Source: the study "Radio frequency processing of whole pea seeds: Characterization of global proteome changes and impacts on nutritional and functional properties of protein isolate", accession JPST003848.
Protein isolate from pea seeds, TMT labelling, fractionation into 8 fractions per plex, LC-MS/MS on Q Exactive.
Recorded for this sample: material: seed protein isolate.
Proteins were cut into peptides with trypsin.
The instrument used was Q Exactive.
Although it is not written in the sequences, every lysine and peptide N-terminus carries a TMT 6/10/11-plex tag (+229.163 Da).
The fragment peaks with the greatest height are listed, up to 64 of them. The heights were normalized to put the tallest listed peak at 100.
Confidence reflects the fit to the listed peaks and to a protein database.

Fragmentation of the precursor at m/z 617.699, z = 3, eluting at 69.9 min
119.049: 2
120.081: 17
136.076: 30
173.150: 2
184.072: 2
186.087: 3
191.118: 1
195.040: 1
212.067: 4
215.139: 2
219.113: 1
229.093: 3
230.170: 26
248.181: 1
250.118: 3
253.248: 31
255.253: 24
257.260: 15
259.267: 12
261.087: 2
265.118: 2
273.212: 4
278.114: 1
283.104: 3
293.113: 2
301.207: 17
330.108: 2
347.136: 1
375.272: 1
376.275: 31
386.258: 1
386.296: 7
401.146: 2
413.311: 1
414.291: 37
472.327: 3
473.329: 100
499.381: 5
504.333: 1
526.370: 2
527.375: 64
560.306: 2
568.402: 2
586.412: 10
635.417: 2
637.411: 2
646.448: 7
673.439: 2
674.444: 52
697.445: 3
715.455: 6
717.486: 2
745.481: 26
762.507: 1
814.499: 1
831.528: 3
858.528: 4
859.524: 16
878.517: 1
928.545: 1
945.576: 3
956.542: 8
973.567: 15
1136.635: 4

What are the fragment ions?
473.329 = y2; 527.375 = b3; 674.444 = b4; 414.291 = b2; 376.275 = y1; 136.076 = Y immonium; 745.481 = b5; 230.170 = intact tag; 301.207 = b1; 120.081 = F immonium; 859.524 = b6; 973.567 = b7; 586.412 = y3; 956.542 = b7-NH3; 386.296 = a2; 646.448 = a4; 715.455 = y4; 499.381 = a3; 1136.635 = b8; 273.212 = a1; 831.528 = a6; 229.093 = internal-NN; 697.445 = y4-H2O; 250.118 = internal-NY-CO; 186.087 = internal-AN; 945.576 = a7; 717.486 = a5; 293.113 = internal-YE; 265.118 = internal-YE-CO; 568.402 = y3-H2O; 278.114 = internal-NY; 191.118 = internal-FA-CO; 219.113 = internal-FA; 878.517 = y5

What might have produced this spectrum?
AILFANNYELPK
Posterior probability: 99%

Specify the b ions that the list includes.
b1, b2, b3, b4, b5, b6, b7 and b8.

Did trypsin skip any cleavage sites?
None.